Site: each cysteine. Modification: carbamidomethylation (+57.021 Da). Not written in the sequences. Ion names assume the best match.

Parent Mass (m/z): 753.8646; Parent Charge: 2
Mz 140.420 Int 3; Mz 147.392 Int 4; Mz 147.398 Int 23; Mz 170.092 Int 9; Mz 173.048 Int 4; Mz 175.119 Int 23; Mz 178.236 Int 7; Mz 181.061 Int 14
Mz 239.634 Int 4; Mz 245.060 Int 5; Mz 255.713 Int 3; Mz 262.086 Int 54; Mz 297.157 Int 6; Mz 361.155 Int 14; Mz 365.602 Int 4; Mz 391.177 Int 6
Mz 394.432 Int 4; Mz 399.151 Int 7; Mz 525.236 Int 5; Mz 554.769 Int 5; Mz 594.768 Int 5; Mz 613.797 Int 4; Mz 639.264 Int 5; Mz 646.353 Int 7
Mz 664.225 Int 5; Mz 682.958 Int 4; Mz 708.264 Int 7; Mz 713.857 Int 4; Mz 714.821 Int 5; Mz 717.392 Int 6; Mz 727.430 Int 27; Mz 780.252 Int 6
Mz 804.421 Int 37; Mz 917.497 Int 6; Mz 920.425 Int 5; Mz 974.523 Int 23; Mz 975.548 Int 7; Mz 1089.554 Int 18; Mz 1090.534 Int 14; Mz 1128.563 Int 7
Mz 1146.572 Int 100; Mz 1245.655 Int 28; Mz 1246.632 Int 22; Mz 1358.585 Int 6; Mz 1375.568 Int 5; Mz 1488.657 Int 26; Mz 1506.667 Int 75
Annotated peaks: 175.119 y1 +R; 646.353 y6; 717.392 y7 +A; 804.421 y8 +S; 917.497 y9 +I; 974.523 y10 +G; 1089.554 y11 +N(+0.98); 1146.572 y12 +G; 1245.655 y13 +V; 262.086 b2 +NM(+15.99); 361.155 b3 +V; 1128.563 y12-H2O; 245.060 b2-NH3; 297.157 b3-CH4SO
Top hit: NM(+15.99)VGN(+0.98)GISATGEALR
Confidence: 99%
Mods: oxidation on M2 and deamidation on N5
Chemical formula: C60H103N19O24S
Calculated monoisotopic mass: 1505.7144 Da
Error: +0.2 ppm
Intensity explained: 50%
Bond coverage: 9 of 14
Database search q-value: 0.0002
From protein: Leucine-rich PPR motif-containing protein, mitochondrial (LOC113497831, A0A7E5VYJ3)
Residues: 441-455
Organism: Trichoplusia ni
Observed mass: 1505.715 Da
Order not shown by the fragments: N1-M2, T10-L14

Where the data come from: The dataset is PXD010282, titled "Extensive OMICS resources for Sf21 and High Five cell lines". Organisms in this study: Spodoptera frugiperda and Trichoplusia ni. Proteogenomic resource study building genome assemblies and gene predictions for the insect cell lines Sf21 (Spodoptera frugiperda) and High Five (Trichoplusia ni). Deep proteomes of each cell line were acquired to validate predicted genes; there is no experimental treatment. Enzymatic digestion was performed using trypsin. Peaks come from MaxQuant's processed lists, in which most multiply charged fragments are given as 1+.